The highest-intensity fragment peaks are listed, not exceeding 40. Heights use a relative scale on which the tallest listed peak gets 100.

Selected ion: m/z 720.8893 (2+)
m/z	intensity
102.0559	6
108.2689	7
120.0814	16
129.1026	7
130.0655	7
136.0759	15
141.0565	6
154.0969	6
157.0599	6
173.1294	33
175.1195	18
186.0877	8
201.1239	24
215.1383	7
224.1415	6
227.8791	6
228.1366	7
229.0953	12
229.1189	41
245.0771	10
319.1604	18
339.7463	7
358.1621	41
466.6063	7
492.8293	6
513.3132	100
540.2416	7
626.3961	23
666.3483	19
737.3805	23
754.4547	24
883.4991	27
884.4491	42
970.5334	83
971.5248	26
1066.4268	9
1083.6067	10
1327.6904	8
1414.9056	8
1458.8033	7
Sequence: LDELSEQLPQLR (99%)
Modifications: none; Mass error: +1.4 ppm; Cleavages seen: 9 of 11; Organism: Pseudomonas aeruginosa; Measured neutral mass: 1439.764 Da; Order taken from the database: P9-L11
Ion assignments:
102.06: E immonium
175.12: y1
201.12: a2
229.12: b2
245.08: internal-DE
358.16: b3
513.31: y4
626.40: y5
754.45: y6
883.50: y7
970.53: y8
1083.61: y9
1327.69: y11

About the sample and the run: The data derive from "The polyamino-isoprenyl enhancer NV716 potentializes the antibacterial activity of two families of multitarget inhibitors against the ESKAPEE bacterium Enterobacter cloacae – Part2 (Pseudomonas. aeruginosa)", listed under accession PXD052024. The sample comes from Pseudomonas aeruginosa BWHPSA046. Recorded for this sample: strain: PAO1; material: total cell lysate; extract: streptavidin enrichment of desthiobiotin-clicked proteins. Digestion protease: trypsin. Instrument of acquisition: Q Exactive Plus. Note that fragments of known charge are reported as if singly charged.